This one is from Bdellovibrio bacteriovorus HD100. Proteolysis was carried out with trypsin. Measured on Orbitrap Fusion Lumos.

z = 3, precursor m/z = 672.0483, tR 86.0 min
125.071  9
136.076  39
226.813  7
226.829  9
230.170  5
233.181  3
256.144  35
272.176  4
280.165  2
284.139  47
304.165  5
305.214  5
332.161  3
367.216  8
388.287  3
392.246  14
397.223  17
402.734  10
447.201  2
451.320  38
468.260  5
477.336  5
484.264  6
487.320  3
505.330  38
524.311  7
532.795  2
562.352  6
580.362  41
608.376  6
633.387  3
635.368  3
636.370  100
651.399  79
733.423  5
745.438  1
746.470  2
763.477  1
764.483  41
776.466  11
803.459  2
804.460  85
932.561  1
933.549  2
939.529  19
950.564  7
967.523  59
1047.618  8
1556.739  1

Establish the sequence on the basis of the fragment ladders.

A precursor at m/z 672.0483 with charge 3+ means a neutral mass of 2013.123 Da.

The y series is read from the C-terminus and starts from water plus a proton (19.018):
y1 451.320: +432.302 = K(+304.21)
y2 580.362: +129.042 = E
y3 651.399: +71.037 = A
y4 764.483: +113.084 = L/I
y5 950.564: +186.081 = W
y6 1047.618: +97.054 = P
Difference between MH+ and the last y ion: 966.51 = residues not identified by this step

Beginning at a proton (1.007), read the b ions from the N-terminus:
b1 392.246: +391.239 = S with the terminal +304.21
b2 505.330: +113.084 = L/I
b3 636.370: +131.040 = M
b4 733.423: +97.053 = P
b5 804.460: +71.037 = A
b6 967.523: +163.063 = Y

The peptide in the match is (tmtpro)-SIMPAYPWLAEK(tmtpro), at 2013.125 Da by calculation. Note that the steps do not separate L from I.

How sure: almost certain, 99%
Fragment annotation:
- Y immonium, 136.076
- int PW-CO, 256.144
- int PW, 284.139
- whole tag, 305.214
- int PAY, 332.161
- b1, 392.246
- int PWL, 397.223
- int YPW, 447.201
- y1, 451.320
- int PWLA, 468.260
- a2, 477.336
- b2-H2O, 487.320
- b2, 505.330
- y6++, 524.311
- y2-H2O, 562.352
- y2, 580.362
- a3, 608.376
- y3-H2O, 633.387
- b3, 636.370
- y3, 651.399
- b4, 733.423
- y4-H2O, 746.470
- y4, 764.483
- a5, 776.466
- b5, 804.460
- a6, 939.529
- y5, 950.564
- b6, 967.523
- y6, 1047.618